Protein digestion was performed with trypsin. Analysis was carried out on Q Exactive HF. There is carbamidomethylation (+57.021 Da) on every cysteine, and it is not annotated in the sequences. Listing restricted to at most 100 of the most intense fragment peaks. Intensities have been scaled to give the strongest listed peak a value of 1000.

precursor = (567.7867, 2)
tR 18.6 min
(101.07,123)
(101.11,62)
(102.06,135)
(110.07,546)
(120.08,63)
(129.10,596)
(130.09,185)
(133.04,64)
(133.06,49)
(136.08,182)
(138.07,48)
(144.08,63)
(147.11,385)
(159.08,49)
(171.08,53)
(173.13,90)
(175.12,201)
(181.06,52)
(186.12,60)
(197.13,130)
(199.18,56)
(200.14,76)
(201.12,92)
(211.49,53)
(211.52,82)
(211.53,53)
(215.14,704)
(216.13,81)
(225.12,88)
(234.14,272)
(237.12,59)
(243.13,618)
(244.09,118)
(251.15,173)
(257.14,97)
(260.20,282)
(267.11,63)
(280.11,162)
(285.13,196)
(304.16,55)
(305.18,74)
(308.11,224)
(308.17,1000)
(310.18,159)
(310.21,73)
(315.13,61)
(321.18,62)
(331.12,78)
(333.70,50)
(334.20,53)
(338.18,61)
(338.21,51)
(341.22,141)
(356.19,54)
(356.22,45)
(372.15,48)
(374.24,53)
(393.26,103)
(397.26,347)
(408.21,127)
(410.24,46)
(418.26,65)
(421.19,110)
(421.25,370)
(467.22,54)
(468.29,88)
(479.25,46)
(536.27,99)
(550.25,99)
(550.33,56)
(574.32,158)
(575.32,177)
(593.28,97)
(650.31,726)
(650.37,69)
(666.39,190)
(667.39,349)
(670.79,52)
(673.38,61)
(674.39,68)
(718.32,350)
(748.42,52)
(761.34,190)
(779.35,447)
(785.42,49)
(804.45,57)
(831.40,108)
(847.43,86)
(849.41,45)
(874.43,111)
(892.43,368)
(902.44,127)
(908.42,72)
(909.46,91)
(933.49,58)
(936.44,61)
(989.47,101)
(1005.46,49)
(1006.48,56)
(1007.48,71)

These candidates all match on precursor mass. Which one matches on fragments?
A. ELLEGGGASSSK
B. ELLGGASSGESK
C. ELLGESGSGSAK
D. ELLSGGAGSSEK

Answer: A
Match counts for b and y ions: 12 for A, 6 for B, 7 for C and 5 for D.

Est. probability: 99%
Fragment ions: 650.31 (y8) | 215.14 (a2) | 243.13 (b2) | 129.10 (y1-H2O) | 779.35 (y9) | 147.11 (y1) | 892.43 (y10) | 234.14 (y2) | 761.34 (y9-H2O) | 130.09 (y1-NH3) | 102.06 (a1) | 408.21 (y4) | 244.09 (int. EGG) | 536.27 (y6) | 593.28 (y7) | 225.12 (b2-H2O) | 216.13 (y2-H2O) | 101.11 (imm. K) | 321.18 (y3) | 338.21 (b3-H2O) | 479.25 (y5) | 356.22 (b3)